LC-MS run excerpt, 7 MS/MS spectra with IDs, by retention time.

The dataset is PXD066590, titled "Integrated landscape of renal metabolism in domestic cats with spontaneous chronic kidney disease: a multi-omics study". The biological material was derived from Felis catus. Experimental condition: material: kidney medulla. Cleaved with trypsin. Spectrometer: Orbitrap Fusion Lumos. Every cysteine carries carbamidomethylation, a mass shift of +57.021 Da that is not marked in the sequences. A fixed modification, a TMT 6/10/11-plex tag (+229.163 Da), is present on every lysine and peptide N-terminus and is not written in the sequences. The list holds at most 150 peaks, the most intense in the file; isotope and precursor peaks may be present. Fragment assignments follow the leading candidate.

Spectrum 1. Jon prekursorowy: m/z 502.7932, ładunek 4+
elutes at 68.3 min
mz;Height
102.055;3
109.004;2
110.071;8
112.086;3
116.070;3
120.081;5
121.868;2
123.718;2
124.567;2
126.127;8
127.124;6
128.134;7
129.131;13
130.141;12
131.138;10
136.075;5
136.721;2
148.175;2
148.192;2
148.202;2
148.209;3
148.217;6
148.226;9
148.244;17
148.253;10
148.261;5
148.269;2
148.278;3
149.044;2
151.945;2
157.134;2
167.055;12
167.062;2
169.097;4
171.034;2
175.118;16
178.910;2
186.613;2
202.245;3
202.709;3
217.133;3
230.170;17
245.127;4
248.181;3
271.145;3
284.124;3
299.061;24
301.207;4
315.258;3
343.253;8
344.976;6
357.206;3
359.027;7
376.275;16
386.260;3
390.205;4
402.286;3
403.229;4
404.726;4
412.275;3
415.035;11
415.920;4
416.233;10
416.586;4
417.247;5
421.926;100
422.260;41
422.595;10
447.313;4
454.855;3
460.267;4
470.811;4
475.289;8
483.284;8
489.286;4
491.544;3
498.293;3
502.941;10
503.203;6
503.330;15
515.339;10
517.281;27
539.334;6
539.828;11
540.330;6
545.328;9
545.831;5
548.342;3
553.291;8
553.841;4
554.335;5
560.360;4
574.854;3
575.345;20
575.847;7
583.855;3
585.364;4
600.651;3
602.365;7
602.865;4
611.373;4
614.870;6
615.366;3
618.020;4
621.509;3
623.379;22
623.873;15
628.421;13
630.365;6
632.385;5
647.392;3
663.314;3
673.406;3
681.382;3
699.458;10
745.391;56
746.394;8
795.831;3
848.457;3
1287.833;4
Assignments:
ion	m/z
y1	175.118
y3	403.229
y6^2	357.206
y9^2	548.342
y10^2	583.855
y11^2	632.385
y11^3	421.926
y12^3	460.267
b1	301.207
b2	416.233
b3	517.281
b4	630.365
b5	745.391
y8-17^2	483.284
y9-18^2	539.334
y9-17^2	539.828
y10-18^2	574.854
y10-17^2	575.345
y11-18^2	623.379
y12-17^2	681.382
a3	489.286
precursor-18^4	498.293
PA internal	169.097
DPA internal	284.124
imm R-17	112.086
whole tag	230.170
reporter ion	126.127
reporter ion	127.124
reporter ion	128.134
reporter ion	129.131
reporter ion	130.141
reporter ion	131.138
y11^3 13C	422.260
y11^3 13C2	422.595
y9-17^2 13C	540.330
y10-17^2 13C	575.847
b5 13C	746.394
Likeliest peptide: ADTLDPALLRPGRLDR 99%
Matched intensity: 52%; Stretches of unproven order: L8-R10, P11-R13, L14-D15

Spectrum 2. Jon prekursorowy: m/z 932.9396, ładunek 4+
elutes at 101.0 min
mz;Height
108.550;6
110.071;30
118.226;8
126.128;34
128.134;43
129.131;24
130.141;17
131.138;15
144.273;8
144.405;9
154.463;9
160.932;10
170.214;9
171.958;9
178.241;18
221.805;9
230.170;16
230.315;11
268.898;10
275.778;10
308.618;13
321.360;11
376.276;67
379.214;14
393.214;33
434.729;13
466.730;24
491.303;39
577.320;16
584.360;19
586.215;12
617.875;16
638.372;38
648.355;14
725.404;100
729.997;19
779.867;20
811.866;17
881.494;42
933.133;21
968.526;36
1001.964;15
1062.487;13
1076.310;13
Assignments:
ion	m/z
y1	376.276
y2	491.303
y3	638.372
y4	725.404
y6	881.494
y7	968.526
b3	577.320
b4	648.355
b5^2	393.214
b6^2	466.730
b11^2	811.866
b16^3	729.997
b4-64	584.360
imm H	110.071
whole tag	230.170
reporter ion	126.128
reporter ion	128.134
reporter ion	129.131
reporter ion	130.141
reporter ion	131.138
Likeliest peptide: M[Oxidation]TVAHM[Oxidation]WFDNQIHEADTTENQSGVSFDK 90%
Matched intensity: 69%; Stretches of unproven order: M1-V3, W7-Q11, I12-D16, T17-Q21, G23-V24

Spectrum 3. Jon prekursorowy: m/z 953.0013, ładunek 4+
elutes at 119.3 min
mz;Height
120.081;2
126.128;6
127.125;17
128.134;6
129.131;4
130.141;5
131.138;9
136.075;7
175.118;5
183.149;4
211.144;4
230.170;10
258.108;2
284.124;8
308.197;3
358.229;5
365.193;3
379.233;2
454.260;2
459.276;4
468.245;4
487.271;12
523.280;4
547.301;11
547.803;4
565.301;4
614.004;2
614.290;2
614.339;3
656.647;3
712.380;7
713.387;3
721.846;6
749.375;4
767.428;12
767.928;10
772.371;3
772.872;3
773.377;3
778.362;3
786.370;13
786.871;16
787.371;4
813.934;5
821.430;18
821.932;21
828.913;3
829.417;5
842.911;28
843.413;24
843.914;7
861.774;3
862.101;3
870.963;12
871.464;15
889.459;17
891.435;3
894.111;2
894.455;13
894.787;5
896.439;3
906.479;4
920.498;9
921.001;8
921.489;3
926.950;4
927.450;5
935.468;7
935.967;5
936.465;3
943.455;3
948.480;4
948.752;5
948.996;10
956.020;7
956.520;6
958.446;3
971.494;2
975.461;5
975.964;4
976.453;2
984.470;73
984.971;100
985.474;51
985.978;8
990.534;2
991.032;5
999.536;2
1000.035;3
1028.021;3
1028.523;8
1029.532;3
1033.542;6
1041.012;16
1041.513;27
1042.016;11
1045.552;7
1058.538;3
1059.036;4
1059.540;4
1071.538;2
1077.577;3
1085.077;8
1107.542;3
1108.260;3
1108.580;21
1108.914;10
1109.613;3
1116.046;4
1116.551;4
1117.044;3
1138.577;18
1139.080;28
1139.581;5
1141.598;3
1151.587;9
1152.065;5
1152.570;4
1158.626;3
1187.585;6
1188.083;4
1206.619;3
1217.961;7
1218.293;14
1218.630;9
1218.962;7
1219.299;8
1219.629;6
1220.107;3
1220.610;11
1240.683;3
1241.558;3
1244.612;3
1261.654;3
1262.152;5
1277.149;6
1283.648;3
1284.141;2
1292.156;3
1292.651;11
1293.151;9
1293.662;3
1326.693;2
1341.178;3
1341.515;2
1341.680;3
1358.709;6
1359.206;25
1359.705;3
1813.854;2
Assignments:
ion	m/z
y1	175.118
y12	1045.552
y12^2	523.280
y13	1158.626
y16^2	767.428
y18^2	906.479
y26^2	1261.654
y28^2	1358.709
y33^3	1108.260
b1	358.229
b2	487.271
b4	712.380
b7^2	547.301
b13^2	821.430
b14^2	870.963
b15^2	920.498
b16^2	956.020
b17^2	999.536
b19^2	1138.577
b20^2	1220.107
y11-17	971.494
y12-17	1028.523
y13-17	1141.598
y14-17	1240.683
b17-18^2	990.534
b17-17^2	991.032
a2	459.276
precursor-17^4	948.752
AAD internal	258.108
imm Y	136.075
whole tag	230.170
reporter ion	126.128
reporter ion	127.125
reporter ion	128.134
reporter ion	129.131
reporter ion	130.141
reporter ion	131.138
b7^2 13C	547.803
b4 13C	713.387
y16^2 13C	767.928
b13^2 13C	821.932
b14^2 13C	871.464
b15^2 13C	921.001
precursor-17^4 13C	948.996
b16^2 13C	956.520
b17^2 13C	1000.035
y12-17 13C	1029.532
b19^2 13C	1139.080
b19^2 13C2	1139.581
y26^2 13C	1262.152
Likeliest peptide: QEPQPQRPPPAADVVASYDYLVIGGGSGGLASARR 90%
Matched intensity: 31%; Stretches of unproven order: P3-Q4, P5-R7, P10-D13, Y18-D19, L21-V22, G24-R34

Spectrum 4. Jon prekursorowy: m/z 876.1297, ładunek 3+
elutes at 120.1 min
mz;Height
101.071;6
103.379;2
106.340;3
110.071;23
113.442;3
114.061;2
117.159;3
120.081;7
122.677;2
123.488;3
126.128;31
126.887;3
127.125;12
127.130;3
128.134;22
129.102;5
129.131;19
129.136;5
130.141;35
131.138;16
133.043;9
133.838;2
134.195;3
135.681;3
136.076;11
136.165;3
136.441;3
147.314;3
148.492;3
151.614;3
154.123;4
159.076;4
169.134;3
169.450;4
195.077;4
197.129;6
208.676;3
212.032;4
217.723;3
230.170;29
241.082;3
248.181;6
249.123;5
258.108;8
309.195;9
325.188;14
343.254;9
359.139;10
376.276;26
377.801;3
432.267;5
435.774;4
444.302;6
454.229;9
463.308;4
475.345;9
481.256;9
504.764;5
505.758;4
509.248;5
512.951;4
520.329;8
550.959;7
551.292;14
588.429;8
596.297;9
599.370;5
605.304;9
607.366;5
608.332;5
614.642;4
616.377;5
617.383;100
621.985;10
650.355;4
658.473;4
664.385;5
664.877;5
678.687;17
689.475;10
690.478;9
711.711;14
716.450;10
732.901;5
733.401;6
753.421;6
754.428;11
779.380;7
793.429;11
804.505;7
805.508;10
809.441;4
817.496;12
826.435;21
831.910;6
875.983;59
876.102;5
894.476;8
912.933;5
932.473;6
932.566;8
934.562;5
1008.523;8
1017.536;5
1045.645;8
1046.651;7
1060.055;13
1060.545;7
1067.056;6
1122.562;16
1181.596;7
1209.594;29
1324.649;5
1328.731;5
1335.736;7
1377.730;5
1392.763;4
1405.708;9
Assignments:
ion	m/z
y1	376.276
y2	463.308
y3	520.329
y4	617.383
y4^2	309.195
y5	716.450
y6	817.496
b1	343.254
b2	444.302
b3	607.366
b4	664.385
b5	793.429
b6	894.476
b8	1008.523
b9	1122.562
b10	1209.594
b12	1405.708
y4-18	599.370
a10	1181.596
a12	1377.730
PVQ internal	325.188
PVQE internal	454.229
imm Q	101.071
imm F	120.081
imm Y	136.076
whole tag	230.170
reporter ion	126.128
reporter ion	127.125
reporter ion	127.130
reporter ion	128.134
reporter ion	129.131
reporter ion	129.136
reporter ion	130.141
reporter ion	131.138
Likeliest peptide: ITYGETGGNSPVQEFTVPGSK 99%
Matched intensity: 48%; Stretches of unproven order: P11-V12, Q13-F15

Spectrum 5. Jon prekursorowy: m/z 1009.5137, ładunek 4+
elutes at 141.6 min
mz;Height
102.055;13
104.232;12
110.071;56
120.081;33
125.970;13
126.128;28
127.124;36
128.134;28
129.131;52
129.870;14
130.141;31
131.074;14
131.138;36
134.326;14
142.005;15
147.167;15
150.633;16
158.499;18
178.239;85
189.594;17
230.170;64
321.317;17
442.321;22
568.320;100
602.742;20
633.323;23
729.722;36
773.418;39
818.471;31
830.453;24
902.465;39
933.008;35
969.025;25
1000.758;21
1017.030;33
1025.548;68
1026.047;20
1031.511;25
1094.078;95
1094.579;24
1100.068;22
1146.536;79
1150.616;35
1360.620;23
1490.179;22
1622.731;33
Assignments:
ion	m/z
y6	568.320
y8	830.453
y13^2	818.471
y15^2	933.008
y17^2	1025.548
y18^2	1094.078
y18^3	729.722
y19^2	1150.616
b2	442.321
b5	773.418
b6	902.465
b7	1031.511
b8	1146.536
b10	1360.620
b12	1622.731
y17-17^2	1017.030
imm E	102.055
imm H	110.071
imm F	120.081
whole tag	230.170
reporter ion	126.128
reporter ion	127.124
reporter ion	128.134
reporter ion	129.131
reporter ion	130.141
reporter ion	131.138
y17^2 13C	1026.047
y18^2 13C	1094.579
Likeliest peptide: VLSEDEEDVDFDIIHNANDTFTVKYVPPAAGR 90%
Matched intensity: 75%; Stretches of unproven order: V1-L2, S3-D5, V9-D10, F11-D12, N16-A17, N18-D19, T20-K24, Y25-V26, P27-R32

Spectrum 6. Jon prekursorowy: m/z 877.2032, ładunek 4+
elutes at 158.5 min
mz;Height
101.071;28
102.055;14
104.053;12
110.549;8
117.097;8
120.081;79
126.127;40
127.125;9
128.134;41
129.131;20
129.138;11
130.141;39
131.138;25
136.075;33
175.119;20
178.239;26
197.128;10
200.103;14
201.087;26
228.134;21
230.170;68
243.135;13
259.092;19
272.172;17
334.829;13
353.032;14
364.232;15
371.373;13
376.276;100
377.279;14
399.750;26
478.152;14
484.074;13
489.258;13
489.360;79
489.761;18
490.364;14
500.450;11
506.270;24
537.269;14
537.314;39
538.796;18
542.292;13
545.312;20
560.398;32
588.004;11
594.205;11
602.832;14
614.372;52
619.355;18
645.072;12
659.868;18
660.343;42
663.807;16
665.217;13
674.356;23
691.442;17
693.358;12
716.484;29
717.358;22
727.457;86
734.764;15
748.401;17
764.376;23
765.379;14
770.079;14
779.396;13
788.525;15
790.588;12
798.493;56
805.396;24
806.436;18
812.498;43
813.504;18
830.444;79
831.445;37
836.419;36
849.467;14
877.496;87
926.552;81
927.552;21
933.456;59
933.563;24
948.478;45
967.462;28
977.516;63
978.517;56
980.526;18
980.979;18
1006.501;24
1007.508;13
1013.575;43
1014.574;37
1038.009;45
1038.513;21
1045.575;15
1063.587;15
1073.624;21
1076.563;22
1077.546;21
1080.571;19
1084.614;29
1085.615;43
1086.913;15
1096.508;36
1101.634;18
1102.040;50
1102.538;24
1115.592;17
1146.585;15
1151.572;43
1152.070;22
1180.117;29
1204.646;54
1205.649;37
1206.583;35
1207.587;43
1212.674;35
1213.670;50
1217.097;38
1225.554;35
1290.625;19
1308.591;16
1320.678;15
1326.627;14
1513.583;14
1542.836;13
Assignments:
ion	m/z
y1	175.119
y2	272.172
y4	506.270
y5	619.355
y6	748.401
y8	948.478
y18^2	980.979
y19^2	1038.009
y20^2	1102.040
y21^2	1151.572
y22^2	1217.097
y23^2	1290.625
b4	614.372
b5	727.457
b6	798.493
b7	926.552
b8	1073.624
b9	1204.646
b19^2	1115.592
b20^2	1180.117
imm Q	101.071
imm E	102.055
imm M	104.053
imm F	120.081
whole tag	230.170
reporter ion	126.127
reporter ion	127.125
reporter ion	128.134
reporter ion	129.131
reporter ion	129.138
reporter ion	130.141
reporter ion	131.138
b7 13C	927.552
y19^2 13C	1038.513
y20^2 13C	1102.538
y21^2 13C	1152.070
b9 13C	1205.649
Likeliest peptide: IVGDLAQFMVQNGLSRAEAEAQAEELSFPR 99%
Matched intensity: 36%; Stretches of unproven order: I1-D4, G13-A19, A21-Q22, A23-E24, S27-F28

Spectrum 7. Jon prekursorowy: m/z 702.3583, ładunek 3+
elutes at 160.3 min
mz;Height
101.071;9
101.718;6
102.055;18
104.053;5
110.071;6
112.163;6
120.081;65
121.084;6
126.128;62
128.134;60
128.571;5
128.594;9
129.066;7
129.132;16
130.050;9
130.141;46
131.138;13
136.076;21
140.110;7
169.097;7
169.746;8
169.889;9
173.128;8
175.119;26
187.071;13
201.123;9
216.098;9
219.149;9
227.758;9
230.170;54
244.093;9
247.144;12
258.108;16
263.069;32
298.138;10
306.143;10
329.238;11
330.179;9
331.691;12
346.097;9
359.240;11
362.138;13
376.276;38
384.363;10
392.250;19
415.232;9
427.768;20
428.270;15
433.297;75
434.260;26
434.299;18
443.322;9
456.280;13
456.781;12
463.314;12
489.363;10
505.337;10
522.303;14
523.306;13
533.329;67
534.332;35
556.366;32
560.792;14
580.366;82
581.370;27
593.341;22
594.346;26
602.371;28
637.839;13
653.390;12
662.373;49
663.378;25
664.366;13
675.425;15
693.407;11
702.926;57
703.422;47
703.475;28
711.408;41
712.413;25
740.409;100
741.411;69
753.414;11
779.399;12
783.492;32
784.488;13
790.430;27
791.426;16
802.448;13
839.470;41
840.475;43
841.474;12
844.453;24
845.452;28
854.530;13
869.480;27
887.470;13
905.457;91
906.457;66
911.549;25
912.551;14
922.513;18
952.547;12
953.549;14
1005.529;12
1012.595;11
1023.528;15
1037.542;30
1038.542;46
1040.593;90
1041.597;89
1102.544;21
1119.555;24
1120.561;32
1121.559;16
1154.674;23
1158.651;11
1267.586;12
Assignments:
ion	m/z
y1	175.119
y4	522.303
y5	593.341
y6	740.409
y7	839.470
b2	434.260
b3	533.329
b4	662.373
b5	790.430
b6	905.457
b8	1119.555
y8-64	922.513
y9-64	1037.542
a3	505.337
FAS internal	306.143
VDM[Oxidation] internal	362.138
imm Q	101.071
imm E	102.055
imm M	104.053
imm F	120.081
whole tag	230.170
reporter ion	126.128
reporter ion	128.134
reporter ion	129.132
reporter ion	130.141
reporter ion	131.138
imm F 13C	121.084
b3 13C	534.332
b4 13C	663.378
y6 13C	741.411
b5 13C	791.426
y7 13C	840.475
y7 13C2	841.474
b6 13C	906.457
b8 13C	1120.561
b8 13C2	1121.559
Likeliest peptide: FGVEQDVDM[Oxidation]VFASFIR 99%
Matched intensity: 43%; Stretches of unproven order: F1-G2, V7-D8, S13-I15